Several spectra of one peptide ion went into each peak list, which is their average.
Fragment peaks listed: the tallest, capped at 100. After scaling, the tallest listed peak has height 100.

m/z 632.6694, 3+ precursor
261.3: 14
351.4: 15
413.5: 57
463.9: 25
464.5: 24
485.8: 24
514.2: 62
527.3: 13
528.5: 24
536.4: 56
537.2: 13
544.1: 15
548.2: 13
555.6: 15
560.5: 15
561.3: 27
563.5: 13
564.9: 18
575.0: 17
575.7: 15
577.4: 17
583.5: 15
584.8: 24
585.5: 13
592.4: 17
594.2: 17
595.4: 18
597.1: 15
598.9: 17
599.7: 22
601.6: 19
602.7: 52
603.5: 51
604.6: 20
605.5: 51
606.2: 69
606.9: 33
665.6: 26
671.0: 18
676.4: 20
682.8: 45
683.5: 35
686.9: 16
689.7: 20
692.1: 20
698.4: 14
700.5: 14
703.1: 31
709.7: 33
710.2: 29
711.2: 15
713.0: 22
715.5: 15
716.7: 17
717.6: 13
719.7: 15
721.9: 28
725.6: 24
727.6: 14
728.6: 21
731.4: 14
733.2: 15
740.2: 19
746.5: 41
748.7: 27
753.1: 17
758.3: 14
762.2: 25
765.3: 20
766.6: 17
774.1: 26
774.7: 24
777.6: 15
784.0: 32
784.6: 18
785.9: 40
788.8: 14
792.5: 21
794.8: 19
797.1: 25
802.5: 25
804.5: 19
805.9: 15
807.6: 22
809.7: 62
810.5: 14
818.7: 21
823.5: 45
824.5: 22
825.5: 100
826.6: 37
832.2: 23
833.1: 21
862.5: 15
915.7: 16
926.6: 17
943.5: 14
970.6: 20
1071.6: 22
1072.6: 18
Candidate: M[+15.9949]IAQSYIFTPTLPGVNK
Conf.: probable
Mods: oxidation on M1 | Chemical formula: C87H138N20O25S | Bonds covered: 5 of 16
Peak annotations:
261.3: y2 or b2
413.5: y8^2
463.9: y9^2
485.8: b8^2
514.2: y5
536.4: b9^2
584.8: b10^2 or y11-18^2
682.8: b12-18^2
710.2: b6
711.2: b6 M+1
818.7: y15^2 or b15^2
823.5: b7
824.5: b7 M+1
825.5: y8
826.6: y8 M+1
926.6: y9
1071.6: b9
1072.6: b9 M+1

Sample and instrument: Material from Schizosaccharomyces pombe was analysed. MS/MS fragmentation: CID. Fragment tolerance: 0.5 m/z.